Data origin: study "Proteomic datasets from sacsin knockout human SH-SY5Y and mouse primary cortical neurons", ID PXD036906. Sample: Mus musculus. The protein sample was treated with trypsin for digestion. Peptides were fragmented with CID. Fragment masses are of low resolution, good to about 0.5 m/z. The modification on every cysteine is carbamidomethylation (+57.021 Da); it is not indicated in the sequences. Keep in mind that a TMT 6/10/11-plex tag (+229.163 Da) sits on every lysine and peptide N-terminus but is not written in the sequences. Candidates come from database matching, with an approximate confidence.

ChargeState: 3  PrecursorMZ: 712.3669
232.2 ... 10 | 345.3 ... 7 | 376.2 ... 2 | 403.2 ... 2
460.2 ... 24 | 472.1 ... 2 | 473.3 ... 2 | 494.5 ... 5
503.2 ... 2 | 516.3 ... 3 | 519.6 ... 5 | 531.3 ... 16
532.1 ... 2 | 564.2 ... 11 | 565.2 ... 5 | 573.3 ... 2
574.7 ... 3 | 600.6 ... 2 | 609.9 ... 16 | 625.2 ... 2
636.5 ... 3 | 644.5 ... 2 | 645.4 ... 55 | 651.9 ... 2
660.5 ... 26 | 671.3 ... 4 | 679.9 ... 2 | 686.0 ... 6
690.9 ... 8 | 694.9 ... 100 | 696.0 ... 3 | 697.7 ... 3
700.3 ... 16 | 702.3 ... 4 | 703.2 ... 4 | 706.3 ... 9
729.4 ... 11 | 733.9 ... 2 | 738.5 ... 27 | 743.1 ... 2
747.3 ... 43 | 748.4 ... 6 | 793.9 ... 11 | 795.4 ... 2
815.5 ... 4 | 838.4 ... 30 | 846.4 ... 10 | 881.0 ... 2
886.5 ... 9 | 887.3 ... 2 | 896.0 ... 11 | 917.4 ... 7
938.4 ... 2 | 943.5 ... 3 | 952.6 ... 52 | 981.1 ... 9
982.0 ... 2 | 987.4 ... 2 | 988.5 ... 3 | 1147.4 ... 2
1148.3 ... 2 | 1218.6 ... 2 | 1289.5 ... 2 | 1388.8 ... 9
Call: EITELATCAAVSEADIGR (confident, 99%)
Explained intensity: 84%
Backbone bonds with an ion: 15 of 17
Observed mass: 2134.079 Da
Order not fixed by the main ion series: E1-I2, T3-E4
Identified fragments:
232.2 ... 10 [y2] | 345.3 ... 7 [y3] | 376.2 ... 2 [unassigned] | 403.2 ... 2 [unassigned]
460.2 ... 24 [y4] | 472.1 ... 2 [b2] | 473.3 ... 2 [unassigned] | 494.5 ... 5 [unassigned]
503.2 ... 2 [unassigned] | 516.3 ... 3 [unassigned] | 519.6 ... 5 [unassigned] | 531.3 ... 16 [y5]
532.1 ... 2 [unassigned] | 564.2 ... 11 [unassigned] | 565.2 ... 5 [unassigned] | 573.3 ... 2 [unassigned]
574.7 ... 3 [y11^2+] | 600.6 ... 2 [unassigned] | 609.9 ... 16 [b9^2+] | 625.2 ... 2 [y12^2+]
636.5 ... 3 [b10-18^2+] | 644.5 ... 2 [unassigned] | 645.4 ... 55 [b10^2+] | 651.9 ... 2 [unassigned]
660.5 ... 26 [y6] | 671.3 ... 4 [unassigned] | 679.9 ... 2 [unassigned] | 686.0 ... 6 [b11-18^2+]
690.9 ... 8 [unassigned] | 694.9 ... 100 [b11^2+] | 696.0 ... 3 [unassigned] | 697.7 ... 3 [unassigned]
700.3 ... 16 [unassigned] | 702.3 ... 4 [b4] | 703.2 ... 4 [unassigned] | 706.3 ... 9 [precursor-18^3+]
729.4 ... 11 [y7-18 or b12-18^2+] | 733.9 ... 2 [unassigned] | 738.5 ... 27 [b12^2+] | 743.1 ... 2 [unassigned]
747.3 ... 43 [y7] | 748.4 ... 6 [y7 isotope] | 793.9 ... 11 [b13-18^2+] | 795.4 ... 2 [unassigned]
815.5 ... 4 [b5] | 838.4 ... 30 [b14^2+] | 846.4 ... 10 [y8] | 881.0 ... 2 [unassigned]
886.5 ... 9 [b6] | 887.3 ... 2 [b6 isotope] | 896.0 ... 11 [b15^2+] | 917.4 ... 7 [y9]
938.4 ... 2 [unassigned] | 943.5 ... 3 [b16-18^2+] | 952.6 ... 52 [b16^2+] | 981.1 ... 9 [b17^2+]
982.0 ... 2 [unassigned] | 987.4 ... 2 [b7] | 988.5 ... 3 [y10] | 1147.4 ... 2 [b8]
1148.3 ... 2 [b8 isotope] | 1218.6 ... 2 [b9] | 1289.5 ... 2 [unassigned] | 1388.8 ... 9 [b11]